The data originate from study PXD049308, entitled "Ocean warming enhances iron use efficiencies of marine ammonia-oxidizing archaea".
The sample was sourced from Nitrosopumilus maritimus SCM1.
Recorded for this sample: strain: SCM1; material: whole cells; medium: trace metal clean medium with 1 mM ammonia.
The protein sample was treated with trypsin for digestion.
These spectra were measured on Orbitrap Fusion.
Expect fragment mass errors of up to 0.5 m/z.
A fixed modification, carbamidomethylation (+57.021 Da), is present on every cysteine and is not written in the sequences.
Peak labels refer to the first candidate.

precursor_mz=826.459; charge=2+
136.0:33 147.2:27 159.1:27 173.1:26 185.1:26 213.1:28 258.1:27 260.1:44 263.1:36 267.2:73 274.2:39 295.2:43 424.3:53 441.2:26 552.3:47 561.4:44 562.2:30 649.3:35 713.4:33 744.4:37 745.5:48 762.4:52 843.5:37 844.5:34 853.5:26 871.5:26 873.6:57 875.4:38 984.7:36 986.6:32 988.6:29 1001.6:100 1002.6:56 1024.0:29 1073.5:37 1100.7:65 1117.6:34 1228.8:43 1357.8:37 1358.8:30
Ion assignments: y9 at 1001.6, a2 at 267.2, y10 at 1100.7, y8 at 873.6, y9 M+1 at 1002.6, b3 at 424.3, b6-NH3 at 762.4, y7 at 745.5, b4 at 552.3, y5 at 561.4, y2 at 260.1, b2 at 295.2, y11 at 1228.8, y12 at 1357.8, y12 M+1 at 1358.8, y1 at 147.2
Potential peptides: {"FFEQVQQAISTILK": 0.99}
Modifications: none
Elemental formula: C77H122N18O22
Theoretical neutral mass: 1650.8981 Da
Share of listed intensity explained: 52%
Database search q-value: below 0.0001
Source protein: Protein pelota homolog (pelA, A9A148)
Location: 175-188
Protein's organism: Nitrosopumilus maritimus
Neutral mass: 1650.903 Da